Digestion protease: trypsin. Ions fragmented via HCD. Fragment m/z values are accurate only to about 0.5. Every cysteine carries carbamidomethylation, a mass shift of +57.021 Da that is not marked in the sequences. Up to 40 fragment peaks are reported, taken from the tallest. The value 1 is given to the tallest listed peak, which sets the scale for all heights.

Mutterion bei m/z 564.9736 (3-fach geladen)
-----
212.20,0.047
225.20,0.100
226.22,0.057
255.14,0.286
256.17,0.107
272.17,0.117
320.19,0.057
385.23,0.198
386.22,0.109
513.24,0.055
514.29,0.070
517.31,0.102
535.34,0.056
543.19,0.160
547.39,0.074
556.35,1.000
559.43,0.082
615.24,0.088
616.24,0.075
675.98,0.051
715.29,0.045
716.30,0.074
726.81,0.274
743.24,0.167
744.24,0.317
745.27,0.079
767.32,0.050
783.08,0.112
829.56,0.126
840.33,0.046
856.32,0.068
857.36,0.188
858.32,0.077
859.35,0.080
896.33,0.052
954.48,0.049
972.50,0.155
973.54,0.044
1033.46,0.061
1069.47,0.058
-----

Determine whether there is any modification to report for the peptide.
The answer is no.

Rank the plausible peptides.
KLTAFVHEYSQNKK
Probability correct: 99%

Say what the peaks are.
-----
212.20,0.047 none
225.20,0.100 b2-NH3
226.22,0.057 none
255.14,0.286 none
256.17,0.107 none
272.17,0.117 none
320.19,0.057 none
385.23,0.198 none
386.22,0.109 none
513.24,0.055 none
514.29,0.070 none
517.31,0.102 y4
535.34,0.056 none
543.19,0.160 b5-H2O
547.39,0.074 none
556.35,1.000 none
559.43,0.082 none
615.24,0.088 none
616.24,0.075 none
675.98,0.051 y11 2+
715.29,0.045 none
716.30,0.074 none
726.81,0.274 y12 2+
743.24,0.167 none
744.24,0.317 none
745.27,0.079 none
767.32,0.050 y6
783.08,0.112 y13 2+
829.56,0.126 none
840.33,0.046 none
856.32,0.068 none
857.36,0.188 none
858.32,0.077 none
859.35,0.080 none
896.33,0.052 y7
954.48,0.049 none
972.50,0.155 none
973.54,0.044 none
1033.46,0.061 y8
1069.47,0.058 none
-----

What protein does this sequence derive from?
Uroporphyrinogen decarboxylase (hemE, P32395), residues 335 to 348.

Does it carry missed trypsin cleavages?
2 left uncut: after K1 and K13.

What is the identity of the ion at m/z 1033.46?
The peak at m/z 1033.46 belongs to y8, i.e. the last 8 residues (HEYSQNKK), charge 1+.

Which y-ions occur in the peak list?
y4, y6, y7, y8, y11, y12 and y13.